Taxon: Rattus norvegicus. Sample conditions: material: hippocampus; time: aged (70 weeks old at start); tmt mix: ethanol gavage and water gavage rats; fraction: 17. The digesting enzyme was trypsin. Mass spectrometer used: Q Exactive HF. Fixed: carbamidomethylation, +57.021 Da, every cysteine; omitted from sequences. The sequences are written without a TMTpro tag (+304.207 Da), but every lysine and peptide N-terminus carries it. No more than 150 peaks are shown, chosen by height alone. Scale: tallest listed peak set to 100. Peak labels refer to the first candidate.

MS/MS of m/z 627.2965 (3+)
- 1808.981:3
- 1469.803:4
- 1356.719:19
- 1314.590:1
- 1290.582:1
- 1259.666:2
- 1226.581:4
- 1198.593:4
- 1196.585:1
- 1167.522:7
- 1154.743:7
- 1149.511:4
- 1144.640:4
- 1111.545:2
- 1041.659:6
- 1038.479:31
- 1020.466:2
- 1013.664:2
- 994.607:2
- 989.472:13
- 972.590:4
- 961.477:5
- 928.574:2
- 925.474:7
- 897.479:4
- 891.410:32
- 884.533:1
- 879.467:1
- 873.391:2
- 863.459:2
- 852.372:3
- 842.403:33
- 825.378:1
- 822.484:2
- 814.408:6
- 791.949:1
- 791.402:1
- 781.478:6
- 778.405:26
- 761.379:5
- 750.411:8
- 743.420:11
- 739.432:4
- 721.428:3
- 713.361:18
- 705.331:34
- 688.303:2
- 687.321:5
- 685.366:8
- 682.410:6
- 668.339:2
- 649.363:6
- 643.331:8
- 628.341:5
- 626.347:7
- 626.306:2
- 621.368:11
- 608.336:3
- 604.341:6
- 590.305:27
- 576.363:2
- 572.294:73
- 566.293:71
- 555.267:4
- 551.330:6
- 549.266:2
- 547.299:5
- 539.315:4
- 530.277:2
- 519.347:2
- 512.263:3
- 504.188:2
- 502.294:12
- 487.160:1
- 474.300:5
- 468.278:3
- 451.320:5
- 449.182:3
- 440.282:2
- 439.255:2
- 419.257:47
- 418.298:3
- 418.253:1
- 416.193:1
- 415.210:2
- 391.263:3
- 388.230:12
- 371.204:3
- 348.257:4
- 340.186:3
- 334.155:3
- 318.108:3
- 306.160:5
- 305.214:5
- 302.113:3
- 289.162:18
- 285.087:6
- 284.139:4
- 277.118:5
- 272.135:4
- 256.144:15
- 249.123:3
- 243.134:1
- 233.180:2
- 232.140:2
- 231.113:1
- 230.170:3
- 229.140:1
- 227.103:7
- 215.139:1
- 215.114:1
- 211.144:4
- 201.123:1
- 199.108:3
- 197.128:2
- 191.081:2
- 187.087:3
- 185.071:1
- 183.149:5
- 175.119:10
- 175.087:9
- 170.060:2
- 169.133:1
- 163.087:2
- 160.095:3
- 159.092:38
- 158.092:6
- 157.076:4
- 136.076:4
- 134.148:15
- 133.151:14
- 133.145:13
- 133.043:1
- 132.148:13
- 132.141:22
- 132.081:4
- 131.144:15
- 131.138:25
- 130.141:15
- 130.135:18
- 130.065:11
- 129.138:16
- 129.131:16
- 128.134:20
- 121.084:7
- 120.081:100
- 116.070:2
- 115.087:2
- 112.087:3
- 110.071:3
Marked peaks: y1 at 175.119; y2 at 232.140; y3 at 289.162; y4 at 388.230; y5 at 590.305; y6 at 705.331; y7 at 891.410; y8 at 1038.479; y9 at 1167.522; y10 at 1314.590; b1 at 419.257; b2 at 566.293; b3 at 713.361; b4 at 842.403; b5 at 989.472; b7 at 1290.582; y1-NH3 at 158.092; y2-NH3 at 215.114; y3-NH3 at 272.135; y4-NH3 at 371.204; y6-H2O at 687.321; y6-NH3 at 688.303; y8-H2O at 1020.466; y9-H2O at 1149.511; b2-CH4SO at 502.294; b2-NH3 at 549.266; b3-CH4SO at 649.363; b4-CH4SO at 778.405; b4-NH3 at 825.378; b5-CH4SO at 925.474; b7-CH4SO at 1226.581; a1 at 391.263; a3 at 685.366; a4 at 814.408; a5 at 961.477; int(FE-CO) at 249.123; int(FE) at 277.118; int(WD) at 302.113; int(FW-CO) at 306.160; int(DW[Oxidation]) at 318.108; int(FW) at 334.155; int(W[Oxidation]VGG) at 416.193; int(FWD) at 449.182; int(WDW[Oxidation]) at 504.188; Imm-R-NH3 at 112.087; Imm-F at 120.081; Imm-W at 159.092; whole tag at 305.214; reporter at 128.134; reporter at 129.131; reporter at 129.138; reporter at 130.135; reporter at 130.141; reporter at 131.138; reporter at 131.144; reporter at 132.141; reporter at 132.148; reporter at 133.145; reporter at 133.151; reporter at 134.148; Imm-F 13C at 121.084; Imm-W 13C at 160.095
Top candidate: NM[Oxidation]FEFWDW[Oxidation]VGGR
Confidence: highly likely, 90%
Chemical formula: C81[13C]7H119N19[15N]2O23S | Precursor mass error: -0.4 ppm | Bond coverage: 11 of 11 | From protein: Glucose-6-phosphate isomerase (Gpi, Q6P6V0) | Residues: 262-273 | Taxon: Rattus norvegicus | Precursor neutral mass: 1878.868 Da | Order not shown by the fragments: none